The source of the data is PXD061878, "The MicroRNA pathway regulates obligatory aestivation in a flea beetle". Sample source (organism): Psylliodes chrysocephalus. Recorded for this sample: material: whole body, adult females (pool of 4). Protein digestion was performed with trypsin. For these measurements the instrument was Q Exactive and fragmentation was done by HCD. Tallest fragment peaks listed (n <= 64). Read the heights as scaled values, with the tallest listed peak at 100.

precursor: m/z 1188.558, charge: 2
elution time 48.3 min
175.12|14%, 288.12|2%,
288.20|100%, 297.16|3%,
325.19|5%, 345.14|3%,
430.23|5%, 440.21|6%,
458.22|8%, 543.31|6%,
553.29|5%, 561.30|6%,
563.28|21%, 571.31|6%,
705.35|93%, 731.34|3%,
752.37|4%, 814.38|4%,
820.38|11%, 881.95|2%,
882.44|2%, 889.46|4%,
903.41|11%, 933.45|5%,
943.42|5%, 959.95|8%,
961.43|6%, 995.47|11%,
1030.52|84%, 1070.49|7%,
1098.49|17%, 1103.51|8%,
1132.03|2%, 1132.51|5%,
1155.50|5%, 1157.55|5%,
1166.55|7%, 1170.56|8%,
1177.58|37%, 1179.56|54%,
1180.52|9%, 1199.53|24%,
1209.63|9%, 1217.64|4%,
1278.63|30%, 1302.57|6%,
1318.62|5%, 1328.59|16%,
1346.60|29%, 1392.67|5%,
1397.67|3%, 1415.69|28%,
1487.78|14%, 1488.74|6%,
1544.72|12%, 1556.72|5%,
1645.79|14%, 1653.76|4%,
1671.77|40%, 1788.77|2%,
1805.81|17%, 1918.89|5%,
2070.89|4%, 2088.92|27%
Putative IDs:
1) LGSEALC(+57.02)TEHTFPLDGSGTDLR (0.99)
Theoretical neutral mass: 2375.1063 Da
Bond coverage: 17 of 21
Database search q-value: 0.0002
Species: Psylliodes chrysocephalus
Precursor neutral mass: 2375.101 Da
Matched peaks:
175.12|14% "y1", 288.12|2% "none",
288.20|100% "y2", 297.16|3% "none",
325.19|5% "none", 345.14|3% "int. GSEA",
430.23|5% "a5", 440.21|6% "b5-H2O",
458.22|8% "b5", 543.31|6% "a6",
553.29|5% "b6-H2O", 561.30|6% "y5",
563.28|21% "none", 571.31|6% "b6",
705.35|93% "y7", 731.34|3% "b7",
752.37|4% "none", 814.38|4% "b8-H2O",
820.38|11% "y8", 881.95|2% "none",
882.44|2% "none", 889.46|4% "none",
903.41|11% "y16 2+", 933.45|5% "y9",
943.42|5% "b9-H2O", 959.95|8% "y17 2+",
961.43|6% "b9", 995.47|11% "y18 2+",
1030.52|84% "y10", 1070.49|7% "a10",
1098.49|17% "b10", 1103.51|8% "y20 2+",
1132.03|2% "y21 2+", 1132.51|5% "none",
1155.50|5% "none", 1157.55|5% "none",
1166.55|7% "none", 1170.56|8% "none",
1177.58|37% "y11", 1179.56|54% "precursor-H2O 2+",
1180.52|9% "none", 1199.53|24% "b11",
1209.63|9% "none", 1217.64|4% "none",
1278.63|30% "y12", 1302.57|6% "none",
1318.62|5% "none", 1328.59|16% "b12-H2O",
1346.60|29% "b12", 1392.67|5% "none",
1397.67|3% "y13-H2O", 1415.69|28% "y13",
1487.78|14% "none", 1488.74|6% "none",
1544.72|12% "y14", 1556.72|5% "b14",
1645.79|14% "y15", 1653.76|4% "b15-H2O",
1671.77|40% "b15", 1788.77|2% "y16-NH3",
1805.81|17% "y16", 1918.89|5% "y17",
2070.89|4% "b20-H2O", 2088.92|27% "b20"